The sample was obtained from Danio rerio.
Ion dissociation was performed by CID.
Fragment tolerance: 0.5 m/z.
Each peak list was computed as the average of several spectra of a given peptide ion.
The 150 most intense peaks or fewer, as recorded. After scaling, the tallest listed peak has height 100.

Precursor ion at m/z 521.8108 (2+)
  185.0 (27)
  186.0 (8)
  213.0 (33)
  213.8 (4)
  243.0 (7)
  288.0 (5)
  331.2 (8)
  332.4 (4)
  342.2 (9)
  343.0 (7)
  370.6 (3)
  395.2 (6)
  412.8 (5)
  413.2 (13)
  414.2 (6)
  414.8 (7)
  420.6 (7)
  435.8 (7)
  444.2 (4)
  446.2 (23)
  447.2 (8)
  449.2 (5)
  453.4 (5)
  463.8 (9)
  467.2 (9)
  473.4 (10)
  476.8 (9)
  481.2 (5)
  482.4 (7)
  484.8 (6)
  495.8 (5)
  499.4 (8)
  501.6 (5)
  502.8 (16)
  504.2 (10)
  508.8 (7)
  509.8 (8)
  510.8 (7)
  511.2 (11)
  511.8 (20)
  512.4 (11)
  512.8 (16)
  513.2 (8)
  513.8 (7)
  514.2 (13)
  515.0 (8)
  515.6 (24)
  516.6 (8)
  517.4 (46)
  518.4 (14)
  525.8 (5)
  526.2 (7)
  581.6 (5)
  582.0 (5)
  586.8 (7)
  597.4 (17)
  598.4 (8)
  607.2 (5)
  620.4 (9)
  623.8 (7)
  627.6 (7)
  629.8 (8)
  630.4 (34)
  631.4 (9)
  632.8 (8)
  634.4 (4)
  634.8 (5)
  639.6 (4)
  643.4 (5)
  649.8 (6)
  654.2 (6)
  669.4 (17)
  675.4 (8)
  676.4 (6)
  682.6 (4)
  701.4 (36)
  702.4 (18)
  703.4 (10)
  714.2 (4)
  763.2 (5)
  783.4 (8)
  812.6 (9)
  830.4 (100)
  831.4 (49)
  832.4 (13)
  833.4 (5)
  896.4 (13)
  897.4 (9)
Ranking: {"VLEALADALK": "confident, 99%"}
Modifications: none
Chemical formula: C47H83N11O15
Backbone bonds with an ion: 8 of 9
Residues the ladder does not order: V1-L2
Fragment annotation:
185.0,a2
213.0,b2
331.2,y3
342.2,b3
395.2,b4-H2O
413.2,b4
446.2,y4
447.2,y4 isotope
517.4,y5
518.4,y5 isotope
526.2,b5
597.4,b6
598.4,b6 isotope
630.4,y6
631.4,y6 isotope
701.4,y7
702.4,y7 isotope
783.4,b8
830.4,y8
831.4,y8 isotope
896.4,b9
897.4,b9 isotope